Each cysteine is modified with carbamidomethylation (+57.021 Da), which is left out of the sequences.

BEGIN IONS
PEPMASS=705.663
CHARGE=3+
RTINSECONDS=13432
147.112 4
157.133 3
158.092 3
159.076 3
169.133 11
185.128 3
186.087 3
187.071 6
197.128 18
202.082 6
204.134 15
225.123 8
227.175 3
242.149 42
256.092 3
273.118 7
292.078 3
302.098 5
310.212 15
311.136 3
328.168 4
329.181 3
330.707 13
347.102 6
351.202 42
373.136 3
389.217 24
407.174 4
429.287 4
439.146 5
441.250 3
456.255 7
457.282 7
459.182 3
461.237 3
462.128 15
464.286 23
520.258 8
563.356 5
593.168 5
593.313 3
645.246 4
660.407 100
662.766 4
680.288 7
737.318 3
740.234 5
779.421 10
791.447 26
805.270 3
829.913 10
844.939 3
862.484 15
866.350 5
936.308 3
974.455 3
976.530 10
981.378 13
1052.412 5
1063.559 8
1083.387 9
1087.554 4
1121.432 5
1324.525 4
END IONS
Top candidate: IQFMCGEDASNAMPVIFGK (0.99)
Formula: C92H143N23O28S3
Protein: Dedicator of cytokinesis protein 8 (DOCK8, Q8NF50)
Organism: Homo sapiens
Neutral mass: 2113.967 Da
Residues whose order the peaks leave open: I1-Q2, G6-E7
Identified fragments:
y1+ 147.112
internal NA-CO 158.092
internal AS 159.076
internal PV-CO 169.133
internal NA 186.087
internal GE 187.071
internal PV 197.128
internal SN 202.082
y2+ 204.134
b2-NH3+ 225.123
b2+ 242.149
internal ASN 273.118
internal MC 292.078
internal GED 302.098
internal PVI 310.212
internal MPV 328.168
y6++ 330.707
internal CGE 347.102
y3+ 351.202
internal GEDA 373.136
b3+ 389.217
internal QFM 407.174
internal FMC 439.146
internal MPVI 441.250
internal PVIF 457.282
internal CGED 462.128
y4+ 464.286
b4+ 520.258
y5+ 563.356
y6+ 660.407
b5+ 680.288
y7+ 791.447
y8+ 862.484
b7+ 866.350
y9+ 976.530
b8+ 981.378
b9+ 1052.412
y10+ 1063.559
b10-H2O+ 1121.432
b12+ 1324.525

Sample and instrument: The biological source of the sample is Homo sapiens. The sample: material: peripheral blood mononuclear cell nuclear extract; treatment: none (nuclear proteome); extract: nuclear extract, FASP digest; method: label-free, SAX fractionation; fraction: SAX pH 6. For digestion, trypsin was used. Spectra were acquired by HCD fragmentation.